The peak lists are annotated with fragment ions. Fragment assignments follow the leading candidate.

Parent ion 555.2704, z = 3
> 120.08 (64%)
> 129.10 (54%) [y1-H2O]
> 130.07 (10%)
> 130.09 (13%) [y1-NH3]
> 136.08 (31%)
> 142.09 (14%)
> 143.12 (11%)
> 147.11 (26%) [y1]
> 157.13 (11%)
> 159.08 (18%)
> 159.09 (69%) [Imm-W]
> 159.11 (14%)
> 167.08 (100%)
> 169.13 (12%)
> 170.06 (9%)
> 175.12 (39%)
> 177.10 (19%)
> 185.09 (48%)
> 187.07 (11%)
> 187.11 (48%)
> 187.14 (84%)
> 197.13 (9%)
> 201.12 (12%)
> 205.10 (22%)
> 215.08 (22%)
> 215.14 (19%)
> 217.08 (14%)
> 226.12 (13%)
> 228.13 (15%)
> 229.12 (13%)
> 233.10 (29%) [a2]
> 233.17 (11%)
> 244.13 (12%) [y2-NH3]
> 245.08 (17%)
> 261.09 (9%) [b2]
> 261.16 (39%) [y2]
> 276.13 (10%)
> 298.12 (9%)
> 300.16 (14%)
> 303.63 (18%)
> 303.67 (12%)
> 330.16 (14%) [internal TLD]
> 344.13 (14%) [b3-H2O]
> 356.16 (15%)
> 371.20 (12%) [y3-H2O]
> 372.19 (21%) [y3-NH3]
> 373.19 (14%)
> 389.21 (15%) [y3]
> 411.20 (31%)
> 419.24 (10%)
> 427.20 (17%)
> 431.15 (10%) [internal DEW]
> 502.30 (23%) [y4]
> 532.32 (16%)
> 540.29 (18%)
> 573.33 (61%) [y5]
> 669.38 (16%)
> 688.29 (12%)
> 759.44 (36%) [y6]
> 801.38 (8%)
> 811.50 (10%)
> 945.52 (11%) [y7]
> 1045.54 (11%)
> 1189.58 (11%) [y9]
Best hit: EMTLDEWK[+58.0055]AIQNK, medium

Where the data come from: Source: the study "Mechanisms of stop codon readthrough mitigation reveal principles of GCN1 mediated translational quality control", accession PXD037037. Species in the dataset: Caenorhabditis elegans and Homo sapiens. Digestion enzyme: trypsin. The spectra come from Q Exactive HF, and fragmentation was by HCD.